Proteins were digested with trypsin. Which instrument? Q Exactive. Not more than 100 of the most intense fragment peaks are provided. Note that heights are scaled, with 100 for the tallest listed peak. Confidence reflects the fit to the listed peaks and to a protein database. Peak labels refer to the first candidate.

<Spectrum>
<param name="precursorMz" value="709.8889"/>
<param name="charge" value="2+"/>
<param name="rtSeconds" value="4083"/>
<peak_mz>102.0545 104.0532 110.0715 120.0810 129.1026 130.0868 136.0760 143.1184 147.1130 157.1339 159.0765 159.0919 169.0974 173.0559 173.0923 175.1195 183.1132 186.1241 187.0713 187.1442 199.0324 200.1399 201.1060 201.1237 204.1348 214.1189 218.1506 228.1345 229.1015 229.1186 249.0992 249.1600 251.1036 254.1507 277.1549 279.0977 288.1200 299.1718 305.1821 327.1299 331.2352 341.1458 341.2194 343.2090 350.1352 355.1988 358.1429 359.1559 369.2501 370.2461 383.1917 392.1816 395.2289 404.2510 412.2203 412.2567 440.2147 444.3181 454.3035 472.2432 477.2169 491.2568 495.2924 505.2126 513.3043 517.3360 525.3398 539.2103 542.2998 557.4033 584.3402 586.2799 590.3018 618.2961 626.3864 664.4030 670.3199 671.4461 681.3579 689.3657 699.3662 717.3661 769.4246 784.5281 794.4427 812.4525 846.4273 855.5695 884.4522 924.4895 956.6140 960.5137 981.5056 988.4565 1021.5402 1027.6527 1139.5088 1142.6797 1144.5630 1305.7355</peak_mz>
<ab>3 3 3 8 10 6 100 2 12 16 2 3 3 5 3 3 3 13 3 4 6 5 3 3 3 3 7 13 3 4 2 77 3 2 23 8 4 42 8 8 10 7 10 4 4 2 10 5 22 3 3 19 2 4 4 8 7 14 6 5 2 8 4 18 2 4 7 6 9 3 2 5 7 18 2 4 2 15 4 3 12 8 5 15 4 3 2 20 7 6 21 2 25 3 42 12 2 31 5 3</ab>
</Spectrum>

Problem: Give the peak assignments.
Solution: 147.1130 is y1 +K | 204.1348 is y2 +G | 305.1821 is y3 +T | 404.2510 is y4 +V | 517.3360 is y5 +L | 664.4030 is y6 +F | 924.4895 is y8 +ME | 1021.5402 is y9 +P | 299.1718 is b3 +ALN | 495.2924 is b5 +VP | 129.1026 is y1-18 | 130.0868 is y1-17 | 186.1241 is y2-18 | 157.1339 is a2 | 102.0545 is immonium E | 104.0532 is immonium M | 120.0810 is immonium F

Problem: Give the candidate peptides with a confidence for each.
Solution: {"ALNVPMEFLVTGK": "almost certain"}
Looks chimeric with: LYDATAINILLAK (2+, m/z 709.92): 218.1506 is y2 | 277.1549 is b2 | 331.2352 is y3 | 392.1816 is b3 | 444.3181 is y4 | 557.4033 is y5 | 671.4461 is y6 | 784.5281 is y7 | 855.5695 is y8 | 956.6140 is y9 | 1027.6527 is y10 | 1142.6797 is y11 | 1305.7355 is y12